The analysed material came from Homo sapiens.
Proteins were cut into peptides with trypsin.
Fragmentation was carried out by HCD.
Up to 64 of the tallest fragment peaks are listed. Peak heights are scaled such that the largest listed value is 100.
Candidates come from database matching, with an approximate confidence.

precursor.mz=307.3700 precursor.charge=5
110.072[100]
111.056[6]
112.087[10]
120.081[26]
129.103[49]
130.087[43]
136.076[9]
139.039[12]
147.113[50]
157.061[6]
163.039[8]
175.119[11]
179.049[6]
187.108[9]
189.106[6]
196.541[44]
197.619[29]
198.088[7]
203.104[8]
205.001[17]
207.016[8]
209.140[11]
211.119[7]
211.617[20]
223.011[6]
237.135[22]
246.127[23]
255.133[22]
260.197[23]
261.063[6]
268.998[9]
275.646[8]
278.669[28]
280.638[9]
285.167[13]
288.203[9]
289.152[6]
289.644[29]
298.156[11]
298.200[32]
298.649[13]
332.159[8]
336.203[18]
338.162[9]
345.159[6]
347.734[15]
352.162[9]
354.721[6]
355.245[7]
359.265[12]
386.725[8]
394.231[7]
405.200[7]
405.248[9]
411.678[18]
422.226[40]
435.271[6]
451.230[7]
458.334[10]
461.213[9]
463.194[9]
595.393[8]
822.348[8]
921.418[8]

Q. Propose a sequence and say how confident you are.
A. {"RQHSSQDVHVVLK": "probable"}

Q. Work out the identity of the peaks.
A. 147.113: y1, 260.197: y2, 359.265: y3, 458.334: y4, 595.393: y5, 298.200: y5(2+), 347.734: y6(2+), 405.248: y7(2+), 285.167: b2, 422.226: b3, 211.617: b3(2+), 255.133: b4(2+), 298.649: b5(2+), 129.103: y1-18, 130.087: y1-17, 405.200: b3-17, 203.104: b3-17(2+), 246.127: b4-18(2+), 289.644: b5-18(2+), 822.348: b7-17, 411.678: b7-17(2+), 921.418: b8-17, 461.213: b8-17(2+), 394.231: a3, 209.140: internal VH-28, 237.135: internal VH, 336.203: internal VHV, 352.162: internal DVH, 435.271: internal VHVV, 451.230: internal DVHV, 110.072: imm(H), 112.087: imm(R-17)

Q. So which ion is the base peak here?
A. The identity of the m/z 110.072 peak is imm(H): the immonium ion of histidine.

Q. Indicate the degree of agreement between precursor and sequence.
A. theoretical_mz=307.3717; error=-5.4 ppm.

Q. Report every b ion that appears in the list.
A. b2, b3, b4 and b5.